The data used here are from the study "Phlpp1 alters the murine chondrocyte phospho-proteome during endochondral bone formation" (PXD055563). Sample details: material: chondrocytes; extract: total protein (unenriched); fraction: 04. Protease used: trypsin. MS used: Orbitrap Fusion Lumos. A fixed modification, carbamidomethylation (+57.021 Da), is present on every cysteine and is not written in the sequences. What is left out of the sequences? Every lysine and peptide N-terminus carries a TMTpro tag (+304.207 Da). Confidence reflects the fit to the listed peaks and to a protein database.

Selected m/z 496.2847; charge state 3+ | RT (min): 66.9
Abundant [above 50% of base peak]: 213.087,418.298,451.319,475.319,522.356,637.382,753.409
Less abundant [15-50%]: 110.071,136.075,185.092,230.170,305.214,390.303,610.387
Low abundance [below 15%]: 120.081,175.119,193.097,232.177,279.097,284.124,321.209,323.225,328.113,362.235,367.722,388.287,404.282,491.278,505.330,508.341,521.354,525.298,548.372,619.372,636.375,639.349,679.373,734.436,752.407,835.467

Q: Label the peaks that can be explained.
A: y1 451.319, y2 522.356, y3 637.382, y4 734.436, y4^2 367.722, b1 418.298, b2 475.319, b4 753.409, y2-NH3 505.330, y3-H2O 619.372, a1 390.303, a3 610.387, internal DP-CO 185.092, internal DP 213.087, internal YD 279.097, internal PDA 284.124, internal DPD 328.113, imm Y 136.075, intact tag 305.214

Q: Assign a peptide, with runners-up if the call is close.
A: LGYDPDAK
Conf.: very strong

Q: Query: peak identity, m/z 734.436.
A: The signal at m/z 734.436 is annotated y4: the last 4 residues (PDAK), charge 1+.

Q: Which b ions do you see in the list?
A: b1, b2 and b4.

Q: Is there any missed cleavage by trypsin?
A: None were missed.

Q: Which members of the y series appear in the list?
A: y1, y2, y3 and y4.